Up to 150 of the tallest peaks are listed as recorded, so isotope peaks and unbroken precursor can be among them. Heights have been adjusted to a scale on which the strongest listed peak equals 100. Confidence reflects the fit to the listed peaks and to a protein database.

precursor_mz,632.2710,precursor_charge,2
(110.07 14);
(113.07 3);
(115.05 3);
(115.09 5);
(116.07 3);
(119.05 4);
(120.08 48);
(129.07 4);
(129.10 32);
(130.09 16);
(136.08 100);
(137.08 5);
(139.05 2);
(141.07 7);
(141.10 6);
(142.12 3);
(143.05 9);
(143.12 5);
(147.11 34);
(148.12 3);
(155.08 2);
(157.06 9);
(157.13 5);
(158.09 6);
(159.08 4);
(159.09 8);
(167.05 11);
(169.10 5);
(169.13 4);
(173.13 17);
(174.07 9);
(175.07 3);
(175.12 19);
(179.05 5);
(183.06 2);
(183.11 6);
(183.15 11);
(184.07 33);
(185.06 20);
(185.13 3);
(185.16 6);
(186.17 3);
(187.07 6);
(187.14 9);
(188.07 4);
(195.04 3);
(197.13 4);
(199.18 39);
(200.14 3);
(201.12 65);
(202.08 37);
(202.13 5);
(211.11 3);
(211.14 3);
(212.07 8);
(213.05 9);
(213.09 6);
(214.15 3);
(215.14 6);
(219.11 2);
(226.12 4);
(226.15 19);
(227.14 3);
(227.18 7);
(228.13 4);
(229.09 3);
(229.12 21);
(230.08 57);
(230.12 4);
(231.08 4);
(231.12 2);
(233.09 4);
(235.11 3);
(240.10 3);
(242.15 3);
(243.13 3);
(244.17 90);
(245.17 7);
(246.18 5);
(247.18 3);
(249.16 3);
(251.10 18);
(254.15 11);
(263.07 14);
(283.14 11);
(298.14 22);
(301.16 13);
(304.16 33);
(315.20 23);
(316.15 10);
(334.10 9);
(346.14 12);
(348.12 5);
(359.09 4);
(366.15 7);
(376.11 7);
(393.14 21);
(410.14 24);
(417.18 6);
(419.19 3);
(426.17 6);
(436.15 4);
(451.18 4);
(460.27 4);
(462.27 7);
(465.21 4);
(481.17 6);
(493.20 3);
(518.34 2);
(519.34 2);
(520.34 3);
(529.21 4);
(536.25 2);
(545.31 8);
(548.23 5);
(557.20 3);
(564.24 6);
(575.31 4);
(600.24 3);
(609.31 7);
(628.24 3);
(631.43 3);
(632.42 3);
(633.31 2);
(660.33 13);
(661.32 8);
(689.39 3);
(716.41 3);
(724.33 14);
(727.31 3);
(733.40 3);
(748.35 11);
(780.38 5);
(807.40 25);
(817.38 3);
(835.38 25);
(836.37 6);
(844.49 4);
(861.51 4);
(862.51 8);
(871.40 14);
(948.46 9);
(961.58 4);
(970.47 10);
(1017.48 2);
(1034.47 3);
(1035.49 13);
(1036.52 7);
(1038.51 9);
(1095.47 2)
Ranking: {"NDYFDM(ox)FAPK": 0.99}
PTMs: oxidation on M6
Molecular formula: C58H78N12O18S
Mass error: -0.3 ppm
Share of listed intensity explained: 43%
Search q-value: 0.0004
Residues the ladder does not order: N1-D2
Matched peaks: 136.08 Imm-Y, 244.17 y2, 230.08 b2, 120.08 Imm-F, 202.08 a2, 147.11 y1, 129.10 y1-18, 807.40 y7-64, 410.14 internal FDM(ox), 315.20 y3, 393.14 b3, 226.15 y2-18, 130.09 y1-17, 871.40 y7, 724.33 y6, 660.33 y6-64, 970.47 y8-64, 213.05 b2-17, 545.31 y5-64, 212.07 b2-18, 376.11 b3-17, 609.31 y5, 462.27 y4, 366.15 internal M(ox)FA, 245.17 y2 isotope, 426.17 internal DYF, 137.08 Imm-Y isotope, 231.08 b2 isotope, 148.12 y1 isotope, 557.20 internal FDM(ox)F, 1034.47 y8, 227.14 y2-17

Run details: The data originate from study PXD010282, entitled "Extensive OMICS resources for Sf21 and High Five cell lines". Organisms in this study: Spodoptera frugiperda and Trichoplusia ni. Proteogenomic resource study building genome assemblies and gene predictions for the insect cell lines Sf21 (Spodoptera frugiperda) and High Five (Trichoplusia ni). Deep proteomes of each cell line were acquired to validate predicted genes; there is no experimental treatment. Sample conditions: strain: Sf21; material: cells; extract: tryptic peptides, high pH reversed-phase prefractionated; method: MaxQuant Andromeda peak list, HCD FTMS. Protein cleavage by trypsin. Processing: isotope clusters collapsed and converted to charge 1; other peaks left as measured.